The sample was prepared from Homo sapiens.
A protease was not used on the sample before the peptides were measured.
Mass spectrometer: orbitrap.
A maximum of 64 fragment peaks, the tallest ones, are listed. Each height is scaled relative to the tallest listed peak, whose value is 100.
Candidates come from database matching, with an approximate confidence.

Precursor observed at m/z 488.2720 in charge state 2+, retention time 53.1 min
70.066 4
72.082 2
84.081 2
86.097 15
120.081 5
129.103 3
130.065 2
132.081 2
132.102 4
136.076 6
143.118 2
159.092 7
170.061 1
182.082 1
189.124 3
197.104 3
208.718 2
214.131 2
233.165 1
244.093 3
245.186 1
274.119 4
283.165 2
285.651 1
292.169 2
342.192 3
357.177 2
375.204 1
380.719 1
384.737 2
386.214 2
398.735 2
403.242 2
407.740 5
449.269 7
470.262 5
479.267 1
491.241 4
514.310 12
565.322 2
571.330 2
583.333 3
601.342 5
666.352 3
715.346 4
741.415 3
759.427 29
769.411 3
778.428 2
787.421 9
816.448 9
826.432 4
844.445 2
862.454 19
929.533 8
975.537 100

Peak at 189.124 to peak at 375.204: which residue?
Gap: 186.080 | Match: tryptophan (W) | Residue mass: 186.079

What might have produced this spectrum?
1) GRTAKSWGL (confidence 0.99)

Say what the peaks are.
ion	m/z
y1	132.102
y2	189.124
y3	375.204
b2	214.131
b4	386.214
b5	514.310
b6	601.342
b7	787.421
b8	844.445
b2-NH3	197.104
b6-H2O	583.333
b6-H2O++	292.169
b7-H2O	769.411
b8-H2O	826.432
a7	759.427
a8	816.448
precursor-H2O++	479.267
precursor	975.537
imm K-NH3	84.081
imm L/I	86.097
imm W	159.092

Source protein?
Sodium/potassium-transporting ATPase subunit beta-3 (ATP1B3, P54709), residues 30 to 38.